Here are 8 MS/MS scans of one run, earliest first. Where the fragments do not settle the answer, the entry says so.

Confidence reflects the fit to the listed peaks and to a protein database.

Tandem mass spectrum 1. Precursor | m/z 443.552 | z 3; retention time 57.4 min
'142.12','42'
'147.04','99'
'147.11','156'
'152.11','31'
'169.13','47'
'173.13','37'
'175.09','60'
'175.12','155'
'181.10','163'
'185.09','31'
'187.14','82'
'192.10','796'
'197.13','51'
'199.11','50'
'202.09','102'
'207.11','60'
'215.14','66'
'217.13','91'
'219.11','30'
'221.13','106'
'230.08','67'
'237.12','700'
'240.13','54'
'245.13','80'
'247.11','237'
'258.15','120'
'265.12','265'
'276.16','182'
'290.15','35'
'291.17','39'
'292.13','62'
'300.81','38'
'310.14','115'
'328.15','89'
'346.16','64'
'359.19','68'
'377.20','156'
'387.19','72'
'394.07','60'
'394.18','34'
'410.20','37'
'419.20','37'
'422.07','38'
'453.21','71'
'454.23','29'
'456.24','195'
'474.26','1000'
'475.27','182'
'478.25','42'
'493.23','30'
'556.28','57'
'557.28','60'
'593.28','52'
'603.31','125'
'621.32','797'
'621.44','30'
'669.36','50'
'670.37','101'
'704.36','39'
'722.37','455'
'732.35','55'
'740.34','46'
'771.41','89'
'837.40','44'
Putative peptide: YQLSPFN[Deamidated]HGHK
Estimated confidence: likely
Peak identities: 147.11: y(1), 292.13: b(2), 419.20: y(7)++, 478.25: y(4), 593.28: y(5), 740.34: y(6), 837.40: y(7)

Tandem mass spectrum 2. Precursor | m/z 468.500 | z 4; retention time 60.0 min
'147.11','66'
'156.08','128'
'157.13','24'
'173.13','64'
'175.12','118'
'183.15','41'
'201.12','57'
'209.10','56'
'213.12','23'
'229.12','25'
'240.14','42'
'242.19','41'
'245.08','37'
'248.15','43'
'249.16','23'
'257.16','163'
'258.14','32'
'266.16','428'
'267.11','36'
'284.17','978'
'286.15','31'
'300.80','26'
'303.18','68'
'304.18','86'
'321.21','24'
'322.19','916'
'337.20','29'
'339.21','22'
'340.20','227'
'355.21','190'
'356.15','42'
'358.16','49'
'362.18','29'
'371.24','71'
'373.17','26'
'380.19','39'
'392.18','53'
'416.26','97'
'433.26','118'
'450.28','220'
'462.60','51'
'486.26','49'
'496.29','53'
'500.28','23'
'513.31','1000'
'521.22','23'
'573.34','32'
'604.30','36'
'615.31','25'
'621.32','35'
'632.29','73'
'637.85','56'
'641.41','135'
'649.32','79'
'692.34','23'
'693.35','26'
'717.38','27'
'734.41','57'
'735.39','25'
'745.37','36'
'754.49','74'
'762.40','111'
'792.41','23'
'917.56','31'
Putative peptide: HELIKYDVEKDEPVR via the M+1 peak
Estimated confidence: likely
Peak identities: 175.12: y(1), 257.16: y(2)-NH3, 267.11: b(2), 362.18: b(3)-H2O, 371.24: y(3), 380.19: b(3), 486.26: y(8)++, 500.28: y(4), 615.31: y(5)

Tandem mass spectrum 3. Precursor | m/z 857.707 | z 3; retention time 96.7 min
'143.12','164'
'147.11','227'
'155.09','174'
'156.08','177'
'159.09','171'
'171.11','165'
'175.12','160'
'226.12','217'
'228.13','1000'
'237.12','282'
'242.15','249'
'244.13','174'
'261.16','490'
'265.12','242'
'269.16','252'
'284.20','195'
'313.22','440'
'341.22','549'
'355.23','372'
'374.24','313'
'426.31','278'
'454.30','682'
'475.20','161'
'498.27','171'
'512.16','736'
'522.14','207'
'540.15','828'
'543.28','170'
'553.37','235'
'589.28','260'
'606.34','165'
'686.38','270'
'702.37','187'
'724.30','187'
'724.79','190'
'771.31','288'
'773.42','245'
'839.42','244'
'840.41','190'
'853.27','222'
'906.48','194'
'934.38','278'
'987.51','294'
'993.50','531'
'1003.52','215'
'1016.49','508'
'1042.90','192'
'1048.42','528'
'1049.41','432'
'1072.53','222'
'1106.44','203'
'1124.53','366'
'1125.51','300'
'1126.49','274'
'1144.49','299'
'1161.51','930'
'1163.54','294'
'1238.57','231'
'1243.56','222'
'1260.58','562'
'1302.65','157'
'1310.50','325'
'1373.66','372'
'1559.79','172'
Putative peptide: C[Pyro-carbamidomethyl]GDSHPESPVGFGHMSTTGC[Carbamidomethyl]ILNK
Estimated confidence: likely
Peak identities: 147.11: y(1), 244.13: y(2)-NH3, 261.16: y(2), 341.22: internal ILN, 374.24: y(3), 512.16: a(5), 522.14: b(5)-H2O, 540.15: b(5), 724.30: b(14)++, 724.79: b(14)++ M+1, 853.27: b(8), 906.48: y(8), 934.38: b(18)++, 993.50: y(9), 1016.49: y(19)++, 1042.90: b(20)++, 1049.41: b(10), 1106.44: b(11), 1124.53: y(10), 1310.50: b(13)

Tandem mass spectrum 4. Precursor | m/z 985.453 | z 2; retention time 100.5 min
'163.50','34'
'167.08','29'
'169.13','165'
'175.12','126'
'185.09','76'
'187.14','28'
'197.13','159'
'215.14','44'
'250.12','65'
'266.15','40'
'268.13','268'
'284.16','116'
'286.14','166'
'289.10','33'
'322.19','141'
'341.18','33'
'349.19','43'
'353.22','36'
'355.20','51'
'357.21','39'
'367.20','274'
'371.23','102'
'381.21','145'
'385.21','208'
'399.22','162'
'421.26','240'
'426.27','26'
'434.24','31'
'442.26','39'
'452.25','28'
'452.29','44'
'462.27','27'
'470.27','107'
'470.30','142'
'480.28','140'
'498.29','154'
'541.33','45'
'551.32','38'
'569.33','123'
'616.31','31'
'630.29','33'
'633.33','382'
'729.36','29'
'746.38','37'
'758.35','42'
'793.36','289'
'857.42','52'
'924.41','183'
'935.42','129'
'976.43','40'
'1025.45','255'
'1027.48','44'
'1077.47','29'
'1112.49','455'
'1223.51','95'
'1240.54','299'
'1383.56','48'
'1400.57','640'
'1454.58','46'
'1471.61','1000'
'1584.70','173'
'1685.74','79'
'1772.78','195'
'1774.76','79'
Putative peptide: VPSTIAC[Carbamidomethyl]QSTMC[Carbamidomethyl]PDVFR via the M+1 peak
Estimated confidence: confident
Bond coverage: 15 of 16
Peak identities: 167.08: internal PS-H2O, 169.13: a(2), 175.12: y(1), 185.09: internal PS, 187.14: internal TI-CO, 197.13: b(2), 215.14: internal TI, 266.15: b(3)-H2O, 268.13: internal PST-H2O, 284.16: b(3), 286.14: internal PST, 289.10: internal C[Carbamidomethyl]Q, 322.19: y(2), 357.21: a(4), 367.20: b(4)-H2O, 385.21: b(4), 399.22: internal PSTI, 421.26: y(3), 470.30: a(5), 480.28: b(5)-H2O, 498.29: b(5), 541.33: a(6), 551.32: b(6)-H2O, 569.33: b(6), 616.31: y(5)-NH3, 630.29: internal PSTIAC[Carbamidomethyl], 633.33: y(5), 729.36: b(7), 793.36: y(6), 857.42: b(8), 924.41: y(7), 935.42: y(16)++, 976.43: p-NH3++, 1025.45: y(8), 1112.49: y(9), 1223.51: y(10)-NH3, 1240.54: y(10), 1383.56: y(11)-NH3, 1400.57: y(11), 1454.58: y(12)-NH3, 1471.61: y(12), 1584.70: y(13), 1685.74: y(14), 1772.78: y(15)

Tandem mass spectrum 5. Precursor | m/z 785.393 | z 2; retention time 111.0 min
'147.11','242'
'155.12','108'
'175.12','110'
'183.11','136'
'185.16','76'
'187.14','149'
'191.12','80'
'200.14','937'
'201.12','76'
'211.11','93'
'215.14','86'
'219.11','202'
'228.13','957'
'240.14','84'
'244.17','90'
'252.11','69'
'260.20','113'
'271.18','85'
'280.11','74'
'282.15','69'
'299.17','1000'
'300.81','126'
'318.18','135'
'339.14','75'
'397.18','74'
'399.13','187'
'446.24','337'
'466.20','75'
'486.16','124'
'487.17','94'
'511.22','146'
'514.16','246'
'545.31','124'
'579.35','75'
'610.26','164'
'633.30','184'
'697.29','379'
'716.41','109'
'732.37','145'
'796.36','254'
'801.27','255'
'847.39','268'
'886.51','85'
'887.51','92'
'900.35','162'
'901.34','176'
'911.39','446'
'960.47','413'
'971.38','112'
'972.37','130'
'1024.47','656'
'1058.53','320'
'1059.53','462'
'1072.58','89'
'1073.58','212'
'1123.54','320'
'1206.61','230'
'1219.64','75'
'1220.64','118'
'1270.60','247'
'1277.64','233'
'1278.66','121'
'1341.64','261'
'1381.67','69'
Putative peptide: NIAFVIDVSGSM[Oxidation]SGR via the M+1 peak
Estimated confidence: confident
Bond coverage: 10 of 14
Peak identities: 175.12: y(1), 191.12: internal AF-CO, 200.14: a(2), 211.11: b(2)-NH3, 219.11: internal AF, 228.13: b(2), 271.18: a(3), 282.15: b(3)-NH3, 299.17: b(3), 318.18: internal AFV, 446.24: b(4), 466.20: y(4), 545.31: b(5), 610.26: y(6), 633.30: y(7)-CH4SO, 697.29: y(7), 732.37: y(8)-CH4SO, 796.36: y(8), 847.39: y(9)-CH4SO, 911.39: y(9), 960.47: y(10)-CH4SO, 1024.47: y(10), 1123.54: y(11), 1206.61: y(12)-CH4SO, 1270.60: y(12), 1277.64: y(13)-CH4SO, 1341.64: y(13)

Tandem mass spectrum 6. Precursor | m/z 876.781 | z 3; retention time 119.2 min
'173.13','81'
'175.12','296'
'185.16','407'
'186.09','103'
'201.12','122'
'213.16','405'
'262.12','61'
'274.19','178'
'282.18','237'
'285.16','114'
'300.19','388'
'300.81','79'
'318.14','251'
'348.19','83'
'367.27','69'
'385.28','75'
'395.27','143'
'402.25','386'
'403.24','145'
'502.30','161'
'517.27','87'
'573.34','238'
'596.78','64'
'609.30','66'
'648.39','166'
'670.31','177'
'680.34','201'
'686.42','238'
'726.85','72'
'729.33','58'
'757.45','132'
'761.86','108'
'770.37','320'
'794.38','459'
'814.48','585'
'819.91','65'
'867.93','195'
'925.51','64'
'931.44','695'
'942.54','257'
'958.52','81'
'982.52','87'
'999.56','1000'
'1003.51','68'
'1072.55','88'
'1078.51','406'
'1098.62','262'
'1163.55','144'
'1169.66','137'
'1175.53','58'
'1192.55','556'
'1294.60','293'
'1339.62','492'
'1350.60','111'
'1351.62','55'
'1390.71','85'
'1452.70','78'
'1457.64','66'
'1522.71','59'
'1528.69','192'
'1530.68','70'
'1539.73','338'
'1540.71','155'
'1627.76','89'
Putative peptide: VGQILHPEEC[Carbamidomethyl]MYAVGQGALAVEVR via the M+2 peak
Estimated confidence: confident
Bond coverage: 17 of 23
Peak identities: 175.12: y(1), 274.19: y(2), 285.16: b(3), 403.24: y(3), 502.30: y(4), 573.34: y(5), 648.39: b(6), 686.42: y(6), 729.33: b(12)++, 757.45: y(7), 814.48: y(8), 867.93: y(16)-H2O++, 925.51: y(9)-NH3, 942.54: y(9), 982.52: y(10)-NH3, 999.56: y(10), 1003.51: b(9), 1098.62: y(11), 1163.55: b(10), 1169.66: y(12), 1294.60: b(11), 1457.64: b(12), 1528.69: b(13), 1627.76: b(14)

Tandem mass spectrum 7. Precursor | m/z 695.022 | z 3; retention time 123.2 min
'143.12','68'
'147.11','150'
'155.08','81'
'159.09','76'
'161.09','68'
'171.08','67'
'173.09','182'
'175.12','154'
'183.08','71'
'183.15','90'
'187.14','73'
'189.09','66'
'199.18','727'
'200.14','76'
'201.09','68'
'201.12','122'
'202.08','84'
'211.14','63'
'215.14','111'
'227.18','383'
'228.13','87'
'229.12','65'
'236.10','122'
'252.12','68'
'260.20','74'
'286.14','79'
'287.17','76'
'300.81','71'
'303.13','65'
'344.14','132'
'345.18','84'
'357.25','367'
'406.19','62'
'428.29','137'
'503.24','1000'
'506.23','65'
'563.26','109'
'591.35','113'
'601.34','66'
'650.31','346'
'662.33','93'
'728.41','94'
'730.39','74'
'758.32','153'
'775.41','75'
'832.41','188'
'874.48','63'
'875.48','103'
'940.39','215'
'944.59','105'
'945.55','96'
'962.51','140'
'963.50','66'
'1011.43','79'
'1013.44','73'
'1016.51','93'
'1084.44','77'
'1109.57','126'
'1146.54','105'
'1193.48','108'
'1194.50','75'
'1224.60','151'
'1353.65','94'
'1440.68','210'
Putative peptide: LLTSGGLSEDFSFHYAPLK via the M+1 peak
Estimated confidence: confident
Bond coverage: 13 of 18
Peak identities: 147.11: y(1), 199.18: a(2), 202.08: internal SGG, 227.18: b(2), 228.13: internal GGL, 260.20: y(2), 303.13: internal TSGG, 357.25: y(3), 428.29: y(4), 591.35: y(5), 728.41: y(6), 875.48: y(7), 962.51: y(8), 1109.57: y(9), 1224.60: y(10), 1353.65: y(11), 1440.68: y(12)

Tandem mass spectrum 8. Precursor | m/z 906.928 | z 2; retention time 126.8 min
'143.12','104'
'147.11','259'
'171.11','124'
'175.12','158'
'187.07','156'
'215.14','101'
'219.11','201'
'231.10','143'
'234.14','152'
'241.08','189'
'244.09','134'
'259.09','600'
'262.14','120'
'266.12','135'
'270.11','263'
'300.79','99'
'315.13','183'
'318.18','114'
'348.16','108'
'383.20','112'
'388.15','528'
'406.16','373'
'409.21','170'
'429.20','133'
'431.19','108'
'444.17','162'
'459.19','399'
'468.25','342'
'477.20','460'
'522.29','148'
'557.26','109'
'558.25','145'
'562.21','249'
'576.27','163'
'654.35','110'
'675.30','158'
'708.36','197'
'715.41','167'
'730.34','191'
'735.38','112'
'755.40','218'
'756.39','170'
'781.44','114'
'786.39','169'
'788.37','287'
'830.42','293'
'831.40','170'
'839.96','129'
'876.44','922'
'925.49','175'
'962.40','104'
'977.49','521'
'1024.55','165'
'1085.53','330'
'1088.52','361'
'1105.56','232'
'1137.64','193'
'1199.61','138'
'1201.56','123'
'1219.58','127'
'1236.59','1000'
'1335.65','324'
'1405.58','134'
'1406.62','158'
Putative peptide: EEFAVMQTPAGELFDK via the M+1 peak
Estimated confidence: confident
Bond coverage: 12 of 15
Peak identities: 143.12: internal AV-CO, 147.11: y(1), 171.11: internal AV, 187.07: internal GE, 219.11: internal FA, 231.10: a(2), 241.08: b(2)-H2O, 259.09: b(2), 262.14: y(2), 318.18: internal FAV, 348.16: internal EFA, 388.15: b(3)-H2O, 406.16: b(3), 409.21: y(3), 459.19: b(4)-H2O, 468.25: internal PAGEL, 477.20: b(4), 522.29: y(4), 558.25: b(5)-H2O, 576.27: b(5), 708.36: y(6), 876.44: y(8), 977.49: y(9), 1088.52: y(10)-NH3, 1105.56: y(10), 1236.59: y(11), 1335.65: y(12)

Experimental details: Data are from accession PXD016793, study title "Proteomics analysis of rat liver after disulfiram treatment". Species: Rattus norvegicus. Sample conditions: strain: Sprague-Dawley; material: liver; treatment: disulfiram; dose: 100 mg/kg body weight; medium: standard diet; time: 12 weeks. Proteolytic enzyme: trypsin. Data were collected with HCD fragmentation on Q Exactive.